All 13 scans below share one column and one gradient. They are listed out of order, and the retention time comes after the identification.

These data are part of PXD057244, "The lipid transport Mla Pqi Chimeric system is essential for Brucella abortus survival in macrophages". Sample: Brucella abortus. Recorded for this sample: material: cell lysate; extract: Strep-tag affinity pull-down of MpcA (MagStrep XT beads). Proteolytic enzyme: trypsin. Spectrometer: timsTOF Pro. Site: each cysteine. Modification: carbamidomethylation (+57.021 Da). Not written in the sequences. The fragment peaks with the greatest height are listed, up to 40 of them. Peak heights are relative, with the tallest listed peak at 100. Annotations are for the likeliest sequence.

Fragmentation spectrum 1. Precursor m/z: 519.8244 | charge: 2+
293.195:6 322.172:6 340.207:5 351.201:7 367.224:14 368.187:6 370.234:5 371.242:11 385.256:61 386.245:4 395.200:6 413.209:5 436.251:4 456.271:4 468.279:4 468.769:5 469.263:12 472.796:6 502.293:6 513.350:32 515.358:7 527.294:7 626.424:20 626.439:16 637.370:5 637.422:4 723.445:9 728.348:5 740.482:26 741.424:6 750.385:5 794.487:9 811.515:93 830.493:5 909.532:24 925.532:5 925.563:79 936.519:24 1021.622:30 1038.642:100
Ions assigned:
y3 +PLR 385.256
y4 +K 513.350
y5 +L 626.439
y6 +N 740.482
y7 +A 811.515
y8 +N 925.563
b4 413.209
y6-NH3 723.445
y7-NH3 794.487
b4-H2O 395.200
b6-NH3 637.370
b7-H2O++ 367.224
parent 1038.642
Potential peptides:
1. LNANLKPLR [99%]
Elution time: 20.4 minutes

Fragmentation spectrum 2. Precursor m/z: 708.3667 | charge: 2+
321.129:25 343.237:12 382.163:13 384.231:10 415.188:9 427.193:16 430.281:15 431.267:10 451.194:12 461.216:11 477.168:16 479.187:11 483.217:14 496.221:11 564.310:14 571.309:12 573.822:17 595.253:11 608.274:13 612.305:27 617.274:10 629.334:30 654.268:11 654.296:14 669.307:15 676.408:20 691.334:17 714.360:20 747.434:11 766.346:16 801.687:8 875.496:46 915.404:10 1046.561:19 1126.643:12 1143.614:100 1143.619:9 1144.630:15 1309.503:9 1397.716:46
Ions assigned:
y3 +PVK 343.237
y6 +FVS 676.408
y7 +A 747.434
y9 +GA 875.496
y11 +GN 1046.561
y12 +P 1143.614
y13++ +N 629.334
b5 427.193
b8 +NGA 669.307
Potential peptides:
1. ASNPGNGAAFVSPVK [99%]
Elution time: 25.9 minutes

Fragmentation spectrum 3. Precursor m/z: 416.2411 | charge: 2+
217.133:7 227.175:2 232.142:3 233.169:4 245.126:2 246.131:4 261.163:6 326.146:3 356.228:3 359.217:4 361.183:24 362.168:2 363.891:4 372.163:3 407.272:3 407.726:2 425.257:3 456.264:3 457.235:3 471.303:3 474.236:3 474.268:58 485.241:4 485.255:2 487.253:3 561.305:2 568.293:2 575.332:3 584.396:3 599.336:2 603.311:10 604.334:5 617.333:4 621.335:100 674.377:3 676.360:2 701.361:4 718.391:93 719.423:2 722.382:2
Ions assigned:
y2 +GR 232.142
y3 +E 361.183
y4 +L 474.268
y5 +F 621.335
y6 +P 718.391
b4 471.303
y4-H2O 456.264
y4-NH3 457.235
y6-NH3 701.361
parent-NH3++ 407.726
internal-FL 261.163
internal-PFLE 487.253
Potential peptides:
1. LPFLEGR [99%]
Elution time: 34.2 minutes

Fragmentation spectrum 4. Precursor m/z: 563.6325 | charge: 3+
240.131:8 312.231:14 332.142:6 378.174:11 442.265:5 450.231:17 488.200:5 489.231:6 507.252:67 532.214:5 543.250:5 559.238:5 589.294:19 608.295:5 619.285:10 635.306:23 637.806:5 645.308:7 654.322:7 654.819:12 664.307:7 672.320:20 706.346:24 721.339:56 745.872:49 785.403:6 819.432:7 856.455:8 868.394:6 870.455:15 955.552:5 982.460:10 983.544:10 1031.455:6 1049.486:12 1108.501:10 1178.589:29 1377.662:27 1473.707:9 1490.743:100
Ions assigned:
y4 450.231
y5 +G 507.252
y6 +Q 635.306
y7 +A 706.346
y8 +L 819.432
y10 +DD 1049.486
y11++ +K 589.294
y13 +AE 1377.662
y14 +L 1490.743
y14++ 745.872
b3 +VVL 312.231
b8 870.455
b9 +L 983.544
y12-NH3++ 645.308
y14-NH3 1473.707
a9 955.552
internal-LAEK 442.265
internal-EKDD 488.200
Potential peptides:
1. VVLAEKDDLAQGTSSR [99%]
Elution time: 20.2 minutes

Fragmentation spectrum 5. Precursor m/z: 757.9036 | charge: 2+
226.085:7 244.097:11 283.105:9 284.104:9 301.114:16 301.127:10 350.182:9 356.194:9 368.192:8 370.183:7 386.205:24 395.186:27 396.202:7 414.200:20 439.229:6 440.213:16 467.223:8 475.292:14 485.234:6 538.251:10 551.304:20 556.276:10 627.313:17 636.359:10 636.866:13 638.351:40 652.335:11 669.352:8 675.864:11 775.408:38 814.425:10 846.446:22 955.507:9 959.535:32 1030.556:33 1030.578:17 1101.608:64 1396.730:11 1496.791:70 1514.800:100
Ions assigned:
y4 475.292
y5 +Y 638.351
y6 +H 775.408
y7 +A 846.446
y8 +L 959.535
y9 +A 1030.578
y10 +A 1101.608
y10++ 551.304
y12++ +GI 636.359
b2 +EN 244.097
b3 +G 301.114
b4 +I 414.200
b5 +A 485.234
b6 +A 556.276
b7 +L 669.352
b9++ +AH 439.229
b2-H2O 226.085
b3-H2O 283.105
b5-H2O 467.223
b7-NH3 652.335
a4 386.205
parent 1514.800
internal-HY 301.127
internal-NGIA 356.194
y12++ isotope 636.866
Potential peptides:
1. ENGIAALAHYSQIK [99%]
Elution time: 34.2 minutes

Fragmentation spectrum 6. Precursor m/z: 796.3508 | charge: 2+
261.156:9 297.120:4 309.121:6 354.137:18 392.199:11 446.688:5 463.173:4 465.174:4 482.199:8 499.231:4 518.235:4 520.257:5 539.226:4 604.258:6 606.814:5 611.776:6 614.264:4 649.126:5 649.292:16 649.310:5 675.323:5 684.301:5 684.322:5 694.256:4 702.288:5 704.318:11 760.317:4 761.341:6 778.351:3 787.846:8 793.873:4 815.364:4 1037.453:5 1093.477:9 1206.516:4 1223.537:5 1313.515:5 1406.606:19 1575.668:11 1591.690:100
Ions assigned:
y2 +NK 261.156
y3 +M 392.199
y4 +Q 520.257
y5 +E 649.292
y9 1093.477
y12 +GQQ 1406.606
b5 499.231
b7 +GQ 684.301
y6-NH3 760.317
b4-NH3 354.137
b5-NH3 482.199
b6-NH3 539.226
b12-H2O 1313.515
parent-NH3++ 787.846
parent 1591.690
Potential peptides:
1. GQGQQGQMQEQMNK [99%]
Elution time: 11.1 minutes

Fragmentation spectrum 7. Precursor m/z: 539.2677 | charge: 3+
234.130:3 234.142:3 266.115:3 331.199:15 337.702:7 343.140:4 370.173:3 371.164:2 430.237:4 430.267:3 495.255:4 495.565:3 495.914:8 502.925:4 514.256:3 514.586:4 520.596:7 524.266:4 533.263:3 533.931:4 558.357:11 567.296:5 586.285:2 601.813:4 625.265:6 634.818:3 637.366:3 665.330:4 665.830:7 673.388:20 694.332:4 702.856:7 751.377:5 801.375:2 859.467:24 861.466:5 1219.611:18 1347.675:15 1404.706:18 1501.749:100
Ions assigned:
y2 +SK 234.142
y3 +P 331.199
y4 +V 430.267
y5 +K 558.357
y6 +D 673.388
y7 +W 859.467
y7++ 430.237
y10 +SSW 1219.611
y11 +Q 1347.675
y12 +G 1404.706
y12++ 702.856
y13 +P 1501.749
y13++ 751.377
y11-H2O++ 665.330
y11-NH3++ 665.830
y12-NH3++ 694.332
parent-H2O+++ 533.263
internal-PGQS 370.173
Potential peptides:
1. GGPGQSSWWDKVPSK [99%]
Elution time: 30.3 minutes

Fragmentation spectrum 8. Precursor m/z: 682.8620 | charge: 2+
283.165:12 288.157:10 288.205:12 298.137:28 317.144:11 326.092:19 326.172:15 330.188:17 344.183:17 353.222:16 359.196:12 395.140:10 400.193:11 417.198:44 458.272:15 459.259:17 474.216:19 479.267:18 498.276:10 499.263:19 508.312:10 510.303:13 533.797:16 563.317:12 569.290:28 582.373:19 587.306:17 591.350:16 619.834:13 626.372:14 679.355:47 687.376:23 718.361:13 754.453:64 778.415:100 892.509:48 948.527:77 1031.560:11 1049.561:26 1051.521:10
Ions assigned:
y2 +LR 288.205
y5 +YNN 679.355
y6 +V 778.415
y8 +GL 948.527
y9 +T 1049.561
b4 417.198
b5 +G 474.216
b6 +L 587.306
y4-H2O 498.276
y4-NH3 499.263
y9-H2O 1031.560
b3-H2O 298.137
b6-H2O 569.290
a3 288.157
Potential peptides:
1. DSLTGLVYNNLR [99%]
Elution time: 40.2 minutes

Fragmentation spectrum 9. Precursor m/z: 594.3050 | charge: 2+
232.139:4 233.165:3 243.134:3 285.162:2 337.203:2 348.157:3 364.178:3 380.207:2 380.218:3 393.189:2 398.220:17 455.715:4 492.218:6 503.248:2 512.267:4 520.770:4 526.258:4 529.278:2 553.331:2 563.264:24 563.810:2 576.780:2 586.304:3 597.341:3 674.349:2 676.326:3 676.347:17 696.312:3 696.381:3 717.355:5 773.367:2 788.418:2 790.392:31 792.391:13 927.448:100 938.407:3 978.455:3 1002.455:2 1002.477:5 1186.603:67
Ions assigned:
y2 +GR 232.139
y4 +ME 492.218
y5 +A 563.264
y6 +I 676.347
y7 +N 790.392
y8 +H 927.448
y9++ +I 520.770
b3 +FIH 398.220
b4 +N 512.267
b6 +IA 696.381
y7-NH3 773.367
y8-NH3++ 455.715
b3-H2O 380.207
a2 233.165
Potential peptides:
1. FIHNIAMEGR [99%]
Elution time: 22.6 minutes

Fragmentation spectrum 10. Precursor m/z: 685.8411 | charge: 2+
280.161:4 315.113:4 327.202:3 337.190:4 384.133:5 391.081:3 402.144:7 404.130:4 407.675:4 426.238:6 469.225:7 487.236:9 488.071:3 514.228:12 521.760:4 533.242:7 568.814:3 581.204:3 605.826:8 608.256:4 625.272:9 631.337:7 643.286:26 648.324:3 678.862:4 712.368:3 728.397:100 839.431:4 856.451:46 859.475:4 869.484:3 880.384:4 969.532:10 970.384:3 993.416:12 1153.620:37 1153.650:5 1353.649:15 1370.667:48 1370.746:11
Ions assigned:
y5 631.337
y6 +P 728.397
y7 +Q 856.451
y8 +L 969.532
y10 +PS 1153.620
y11++ +G 605.826
b3 +CGP 315.113
b4 +S 402.144
b6 +LQ 643.286
b9 +PDD 970.384
y7-NH3 839.431
b4-H2O 384.133
b6-H2O 625.272
parent 1370.667
internal-PSLQ 426.238
Potential peptides:
1. CGPSLQPDDLIR [99%]
Elution time: 35.9 minutes

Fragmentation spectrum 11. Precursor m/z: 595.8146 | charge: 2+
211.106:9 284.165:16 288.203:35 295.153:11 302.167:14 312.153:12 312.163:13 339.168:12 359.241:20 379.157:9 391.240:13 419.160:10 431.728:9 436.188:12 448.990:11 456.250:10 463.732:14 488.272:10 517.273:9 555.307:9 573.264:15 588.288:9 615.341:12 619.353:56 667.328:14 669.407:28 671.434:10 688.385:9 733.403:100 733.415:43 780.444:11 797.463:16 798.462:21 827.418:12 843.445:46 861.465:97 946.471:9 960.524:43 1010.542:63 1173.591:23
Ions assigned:
y2 +LR 288.203
y3 +A 359.241
y5 +LM(ox) 619.353
y6 +N 733.403
y7 +Q 861.465
y8 +V 960.524
y6-CH4SO 669.407
y7-CH4SO 797.463
b3-H2O 312.153
b6-H2O 667.328
a3 302.167
Potential peptides:
1. ETVQNLM(ox)ALR [99%]
Elution time: 25.8 minutes

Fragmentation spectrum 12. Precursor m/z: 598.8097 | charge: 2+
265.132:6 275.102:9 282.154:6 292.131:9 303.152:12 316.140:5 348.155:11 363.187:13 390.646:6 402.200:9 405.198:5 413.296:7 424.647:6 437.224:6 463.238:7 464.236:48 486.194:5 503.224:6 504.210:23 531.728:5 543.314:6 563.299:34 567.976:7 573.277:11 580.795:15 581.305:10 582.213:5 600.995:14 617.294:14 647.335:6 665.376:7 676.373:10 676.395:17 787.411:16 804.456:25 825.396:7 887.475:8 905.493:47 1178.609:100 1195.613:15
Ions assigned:
y3 +TDK 363.187
y4 +T 464.236
y5 +V 563.299
y5++ 282.154
y6 +L 676.395
y7 +Q 804.456
y8 +T 905.493
b2 +QY 292.131
y7-NH3 787.411
y8-H2O 887.475
b2-NH3 275.102
b4-H2O 503.224
b4-NH3 504.210
b5-NH3 617.294
Potential peptides:
1. QYTQLVTTDK [99%]
Elution time: 20.1 minutes

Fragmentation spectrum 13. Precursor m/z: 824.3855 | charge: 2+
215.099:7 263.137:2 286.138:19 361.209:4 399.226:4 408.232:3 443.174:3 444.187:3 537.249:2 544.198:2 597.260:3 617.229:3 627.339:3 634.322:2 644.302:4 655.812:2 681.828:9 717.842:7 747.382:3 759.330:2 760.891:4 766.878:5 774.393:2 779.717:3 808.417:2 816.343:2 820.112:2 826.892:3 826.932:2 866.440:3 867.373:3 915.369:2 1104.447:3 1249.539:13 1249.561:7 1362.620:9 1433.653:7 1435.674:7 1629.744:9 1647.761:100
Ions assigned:
y3 +VDK 361.209
y5 +SW 634.322
y10 1249.539
y11 +I 1362.620
y11++ 681.828
y12 +A 1433.653
y13++ +V 766.878
b2 +DV 215.099
b3 +A 286.138
b4 +I 399.226
b8 867.373
parent 1647.761
Potential peptides:
1. DVAIGCNHFSWVDK [99%]
Elution time: 36.0 minutes